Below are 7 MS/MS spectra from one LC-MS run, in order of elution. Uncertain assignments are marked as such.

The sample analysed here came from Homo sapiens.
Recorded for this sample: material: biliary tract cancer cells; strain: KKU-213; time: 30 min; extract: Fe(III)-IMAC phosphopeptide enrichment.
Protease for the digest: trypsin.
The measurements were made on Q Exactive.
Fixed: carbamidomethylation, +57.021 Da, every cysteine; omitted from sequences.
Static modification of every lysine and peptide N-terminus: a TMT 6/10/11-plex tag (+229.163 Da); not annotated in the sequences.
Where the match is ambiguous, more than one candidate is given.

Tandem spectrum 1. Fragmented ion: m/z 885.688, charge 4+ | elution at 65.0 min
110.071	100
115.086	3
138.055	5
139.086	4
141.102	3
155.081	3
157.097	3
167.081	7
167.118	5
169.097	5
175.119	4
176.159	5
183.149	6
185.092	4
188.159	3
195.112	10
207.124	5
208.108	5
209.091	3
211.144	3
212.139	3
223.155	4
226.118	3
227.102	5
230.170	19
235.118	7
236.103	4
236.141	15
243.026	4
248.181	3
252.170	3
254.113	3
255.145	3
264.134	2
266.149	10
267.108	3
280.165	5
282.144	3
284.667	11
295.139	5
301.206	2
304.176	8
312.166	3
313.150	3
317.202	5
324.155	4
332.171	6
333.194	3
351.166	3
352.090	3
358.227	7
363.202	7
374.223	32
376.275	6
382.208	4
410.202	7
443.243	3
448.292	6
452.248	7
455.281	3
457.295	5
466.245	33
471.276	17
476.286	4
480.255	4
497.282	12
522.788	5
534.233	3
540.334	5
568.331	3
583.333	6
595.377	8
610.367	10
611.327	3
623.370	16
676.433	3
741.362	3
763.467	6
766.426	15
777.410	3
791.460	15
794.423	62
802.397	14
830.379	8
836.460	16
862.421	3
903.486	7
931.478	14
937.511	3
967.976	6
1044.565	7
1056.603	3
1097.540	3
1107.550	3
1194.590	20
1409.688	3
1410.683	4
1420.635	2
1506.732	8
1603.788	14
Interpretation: SGPPPEHLPSS(+79.97)PLPPHPPSQPCTPELPAGPR, highly likely, 85%; else SGPPPEHLPS(+79.97)SPLPPHPPSQPCTPELPAGPR, less likely, 15%
The peaks do not settle the modification site.
Marked peaks (first sequence): y(1) = 175.119 | y(5) = 497.282 | y(6) = 610.367 | y(8) = 836.460 | y(9) = 937.511 | y(10) = 1097.540 | y(11) = 1194.590 | y(13) = 1409.688 | y(14) = 1506.732 | y(15) = 1603.788 | y(15)++ = 802.397 | y(18)++ = 967.976 | b(1) = 317.202 | b(2) = 374.223 | b(3) = 471.276 | b(4) = 568.331 | b(6) = 794.423 | b(7) = 931.478 | b(7)++ = 466.245 | b(8) = 1044.565 | b(8)++ = 522.788 | y(2)-NH3 = 255.145 | y(3)-NH3 = 312.166 | y(5)-NH3 = 480.255 | y(16)-NH3++ = 862.421 | y(21)-H3PO4++ = 1107.550 | a(4) = 540.334 | a(6) = 766.426 | a(7) = 903.486 | int PA-CO = 141.102 | int GP = 155.081 | int PS-CO = 157.097 | int PS-H2O = 167.081 | int PP-CO = 167.118 | int PA = 169.097 | int LP-CO = 183.149 | int PS = 185.092 | int PP = 195.112 | int PH-CO = 207.124 | int PE-H2O = 209.091 | int LP = 211.144 | int QP = 226.118 | int PE = 227.102 | int PH = 235.118 | int PPS-H2O = 264.134 | int EH = 267.108 | int PPS = 282.144 | int PSQ-H2O = 295.139 | int PSQ = 313.150 | int PPE = 324.155 | int PPH = 332.171 | int PSS(+79.97) = 352.090 | int PPSQ = 410.202 | immonium H = 110.071 | tag ion = 230.170 | y(13) 13C = 1410.683

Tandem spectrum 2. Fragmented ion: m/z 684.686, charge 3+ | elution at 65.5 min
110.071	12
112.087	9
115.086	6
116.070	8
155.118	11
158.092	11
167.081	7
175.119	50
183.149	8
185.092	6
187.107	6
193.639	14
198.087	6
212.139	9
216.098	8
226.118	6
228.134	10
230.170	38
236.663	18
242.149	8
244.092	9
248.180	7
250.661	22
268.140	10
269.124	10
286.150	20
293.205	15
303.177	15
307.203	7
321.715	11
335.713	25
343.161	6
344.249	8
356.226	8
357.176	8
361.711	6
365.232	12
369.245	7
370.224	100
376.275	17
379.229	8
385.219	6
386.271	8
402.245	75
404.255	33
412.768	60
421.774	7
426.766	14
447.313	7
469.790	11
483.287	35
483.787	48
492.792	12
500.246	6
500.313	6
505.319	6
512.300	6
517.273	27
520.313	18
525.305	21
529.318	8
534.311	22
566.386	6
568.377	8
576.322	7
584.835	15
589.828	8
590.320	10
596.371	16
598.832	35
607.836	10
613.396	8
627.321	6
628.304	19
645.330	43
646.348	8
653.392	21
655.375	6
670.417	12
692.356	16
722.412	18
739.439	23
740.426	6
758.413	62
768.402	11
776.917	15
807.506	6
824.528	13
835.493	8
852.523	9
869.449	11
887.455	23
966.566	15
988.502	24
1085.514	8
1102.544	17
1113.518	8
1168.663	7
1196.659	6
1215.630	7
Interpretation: RNLGS(+79.97)INTELQDVQR, almost certain, 99%
Marked peaks: y(1) = 175.119 | y(2) = 303.177 | y(3) = 402.245 | y(4) = 517.273 | y(5) = 645.330 | y(6) = 758.413 | y(7) = 887.455 | y(8) = 988.502 | y(9) = 1102.544 | y(10) = 1215.630 | b(1) = 386.271 | b(1)++ = 193.639 | b(2) = 500.313 | b(2)++ = 250.661 | b(3) = 613.396 | b(3)++ = 307.203 | b(4) = 670.417 | b(4)++ = 335.713 | y(1)-NH3 = 158.092 | y(2)-NH3 = 286.150 | y(3)-NH3 = 385.219 | y(4)-NH3 = 500.246 | y(5)-H2O = 627.321 | y(5)-NH3 = 628.304 | y(7)-H2O = 869.449 | y(9)-NH3 = 1085.514 | b(2)-NH3 = 483.287 | b(2)-NH3++ = 242.149 | b(3)-NH3 = 596.371 | b(4)-NH3 = 653.392 | b(5)-H3PO4 = 739.439 | b(5)-H3PO4++ = 370.224 | b(6)-H3PO4 = 852.523 | b(6)-H3PO4++ = 426.766 | b(7)-H3PO4 = 966.566 | b(7)-H3PO4++ = 483.787 | b(8)-H3PO4++ = 534.311 | b(9)-H3PO4 = 1196.659 | b(9)-H3PO4++ = 598.832 | b(10)-H3PO4++ = 655.375 | b(12)-H3PO4++ = 776.917 | int NT-H2O = 198.087 | int NT = 216.098 | int NL = 228.134 | int QD = 244.092 | int QDV = 343.161 | int LQD = 357.176 | immonium R-NH3 = 112.087 | tag ion = 230.170

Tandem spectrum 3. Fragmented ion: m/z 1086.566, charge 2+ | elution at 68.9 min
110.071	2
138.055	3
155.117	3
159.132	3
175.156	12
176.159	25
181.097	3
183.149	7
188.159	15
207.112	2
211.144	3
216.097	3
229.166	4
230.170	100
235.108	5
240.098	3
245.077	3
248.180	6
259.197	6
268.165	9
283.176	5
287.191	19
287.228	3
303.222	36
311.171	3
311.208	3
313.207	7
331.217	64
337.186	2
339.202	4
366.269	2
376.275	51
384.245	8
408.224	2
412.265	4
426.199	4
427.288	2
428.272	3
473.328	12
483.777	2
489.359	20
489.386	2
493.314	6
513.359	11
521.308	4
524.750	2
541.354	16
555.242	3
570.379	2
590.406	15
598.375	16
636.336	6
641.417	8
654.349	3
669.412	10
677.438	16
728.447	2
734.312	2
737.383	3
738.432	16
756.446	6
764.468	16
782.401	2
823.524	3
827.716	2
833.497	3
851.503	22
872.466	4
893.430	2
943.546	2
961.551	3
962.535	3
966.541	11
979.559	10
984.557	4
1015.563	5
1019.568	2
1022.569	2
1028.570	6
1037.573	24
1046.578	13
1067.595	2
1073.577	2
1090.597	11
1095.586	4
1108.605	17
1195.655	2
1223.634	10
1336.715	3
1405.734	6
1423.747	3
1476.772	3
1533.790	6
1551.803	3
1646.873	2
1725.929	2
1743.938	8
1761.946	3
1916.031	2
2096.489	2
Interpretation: TPLGAS(+79.97)LDEQSSSTLK, almost certain, 99%
Marked peaks: y(1) = 376.275 | y(2) = 489.359 | y(3) = 590.406 | y(4) = 677.438 | y(5) = 764.468 | y(6) = 851.503 | y(7) = 979.559 | y(8) = 1108.605 | y(9) = 1223.634 | y(10) = 1336.715 | b(1) = 331.217 | b(2) = 428.272 | b(3) = 541.354 | b(4) = 598.375 | b(5) = 669.412 | y(6)-H2O = 833.497 | y(7)-H2O = 961.551 | y(7)-NH3 = 962.535 | y(8)-H2O = 1090.597 | y(11)-H3PO4 = 1405.734 | y(12)-H3PO4 = 1476.772 | y(13)-H3PO4 = 1533.790 | y(14)-H3PO4 = 1646.873 | y(15)-H3PO4 = 1743.938 | y(15)-H3PO4++ = 872.466 | b(6)-H3PO4 = 738.432 | b(8)-H3PO4 = 966.541 | b(9)-H3PO4 = 1095.586 | a(1) = 303.222 | a(3) = 513.359 | a(4) = 570.379 | a(5) = 641.417 | p-H3PO4++ = 1037.573 | int PL-CO = 183.149 | int PL = 211.144 | int QS = 216.097 | int DE = 245.077 | int PLG = 268.165 | int PLGA = 339.202 | tag ion = 230.170

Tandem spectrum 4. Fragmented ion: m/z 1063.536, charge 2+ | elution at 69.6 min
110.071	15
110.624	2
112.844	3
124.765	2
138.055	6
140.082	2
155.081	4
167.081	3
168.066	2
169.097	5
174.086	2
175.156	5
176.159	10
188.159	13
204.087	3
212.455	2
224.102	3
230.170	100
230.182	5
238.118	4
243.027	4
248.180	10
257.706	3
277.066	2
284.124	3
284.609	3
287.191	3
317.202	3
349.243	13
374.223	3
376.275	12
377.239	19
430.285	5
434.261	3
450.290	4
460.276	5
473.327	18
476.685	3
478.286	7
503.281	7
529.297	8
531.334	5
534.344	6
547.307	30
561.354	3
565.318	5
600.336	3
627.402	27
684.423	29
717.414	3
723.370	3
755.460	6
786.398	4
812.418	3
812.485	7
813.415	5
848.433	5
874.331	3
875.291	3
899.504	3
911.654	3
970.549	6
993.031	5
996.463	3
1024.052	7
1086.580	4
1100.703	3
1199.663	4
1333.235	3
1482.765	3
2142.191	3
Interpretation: FTSPADLDAS(+79.97)GAGPGPK, about even, 50%; else FTS(+79.97)PADLDASGAGPGPK, about even, 45%
The peaks do not settle the modification site.
Marked peaks (first sequence): y(1) = 376.275 | y(2) = 473.327 | y(4) = 627.402 | y(5) = 684.423 | y(6) = 755.460 | y(7) = 812.485 | b(1) = 377.239 | b(2) = 478.286 | b(3) = 565.318 | b(6) = 848.433 | b(2)-H2O = 460.276 | b(3)-H2O = 547.307 | a(1) = 349.243 | a(2) = 450.290 | int PAD = 284.124 | tag ion = 230.170

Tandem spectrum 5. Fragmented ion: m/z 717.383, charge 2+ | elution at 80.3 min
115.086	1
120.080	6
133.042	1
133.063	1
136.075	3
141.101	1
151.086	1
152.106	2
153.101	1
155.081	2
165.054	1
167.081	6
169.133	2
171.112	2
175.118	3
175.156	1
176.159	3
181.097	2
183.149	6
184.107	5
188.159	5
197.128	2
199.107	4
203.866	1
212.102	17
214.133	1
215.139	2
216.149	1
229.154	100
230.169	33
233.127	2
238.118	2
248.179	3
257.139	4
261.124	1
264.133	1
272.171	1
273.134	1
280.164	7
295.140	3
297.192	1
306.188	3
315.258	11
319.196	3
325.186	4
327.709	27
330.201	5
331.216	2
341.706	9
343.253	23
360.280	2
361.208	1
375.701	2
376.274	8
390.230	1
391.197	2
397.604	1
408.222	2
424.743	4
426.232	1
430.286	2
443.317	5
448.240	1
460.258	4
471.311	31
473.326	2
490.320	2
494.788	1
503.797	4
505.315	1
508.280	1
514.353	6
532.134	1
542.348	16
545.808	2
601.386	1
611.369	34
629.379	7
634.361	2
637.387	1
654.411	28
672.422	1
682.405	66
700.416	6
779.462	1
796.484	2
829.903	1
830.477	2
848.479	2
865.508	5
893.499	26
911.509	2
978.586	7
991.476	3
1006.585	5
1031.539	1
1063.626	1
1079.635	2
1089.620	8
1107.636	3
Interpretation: LQAS(+79.97)APNLTPI, almost certain, 99%
Marked peaks: y(2) = 229.154 | y(3) = 330.201 | b(1) = 343.253 | b(2) = 471.311 | b(3) = 542.348 | b(7) = 991.476 | b(4)-H3PO4 = 611.369 | b(5)-H3PO4 = 682.405 | b(6)-H3PO4 = 779.462 | b(7)-H3PO4 = 893.499 | b(8)-H3PO4 = 1006.585 | b(9)-H3PO4 = 1107.636 | a(1) = 315.258 | a(2) = 443.317 | a(3) = 514.353 | int TP-CO = 171.112 | int TP-H2O = 181.097 | int PN-CO = 184.107 | int LT-H2O = 197.128 | int TP = 199.107 | int PN = 212.102 | int LT = 215.139 | int PNL = 325.186 | int PNLT = 426.232 | tag ion = 230.169

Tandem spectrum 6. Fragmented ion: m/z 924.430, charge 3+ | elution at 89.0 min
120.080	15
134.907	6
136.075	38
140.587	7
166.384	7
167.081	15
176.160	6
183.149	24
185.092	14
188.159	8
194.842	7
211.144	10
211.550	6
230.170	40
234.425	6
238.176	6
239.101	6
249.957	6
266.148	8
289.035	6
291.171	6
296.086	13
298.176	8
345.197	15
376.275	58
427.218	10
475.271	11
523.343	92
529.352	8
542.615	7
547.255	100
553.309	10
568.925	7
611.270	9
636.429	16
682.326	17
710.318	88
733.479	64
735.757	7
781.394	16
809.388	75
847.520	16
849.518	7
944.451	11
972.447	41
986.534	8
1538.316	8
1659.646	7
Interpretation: DSDYVYPS(+79.97)LESDEDNPIFK, more likely than not, 65%; else DSDYVYPSLES(+79.97)DEDNPIFK, less likely, 35%
The peaks do not settle the modification site.
Marked peaks (first sequence): y(1) = 376.275 | y(2) = 523.343 | y(3) = 636.429 | y(4) = 733.479 | y(5) = 847.520 | b(1) = 345.197 | b(3) = 547.255 | b(4) = 710.318 | b(5) = 809.388 | b(6) = 972.447 | a(4) = 682.326 | a(5) = 781.394 | a(6) = 944.451 | int PI-CO = 183.149 | int PI = 211.144 | immonium F = 120.080 | immonium Y = 136.075 | tag ion = 230.170

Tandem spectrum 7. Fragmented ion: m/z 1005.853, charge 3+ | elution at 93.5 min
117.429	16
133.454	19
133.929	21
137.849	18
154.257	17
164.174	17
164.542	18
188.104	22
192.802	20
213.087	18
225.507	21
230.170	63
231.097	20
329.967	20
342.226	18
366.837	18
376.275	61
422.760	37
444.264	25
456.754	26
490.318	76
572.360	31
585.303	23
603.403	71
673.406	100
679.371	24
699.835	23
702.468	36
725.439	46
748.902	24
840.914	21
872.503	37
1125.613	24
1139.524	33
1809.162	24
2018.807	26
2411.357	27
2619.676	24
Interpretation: LTQTSS(+79.97)TEQLNVLETETEVLNK, about even, 40%; else LTQTS(+79.97)STEQLNVLETETEVLNK, less likely, 35%; else LTQTSST(+79.97)EQLNVLETETEVLNK, less likely, 10%; else anything else, less likely, 15%
The peaks do not settle the modification site.
Marked peaks (first sequence): y(1) = 376.275 | y(2) = 490.318 | y(3) = 603.403 | y(4) = 702.468 | b(3) = 572.360 | b(4) = 673.406 | b(8)-H2O = 1139.524 | tag ion = 230.170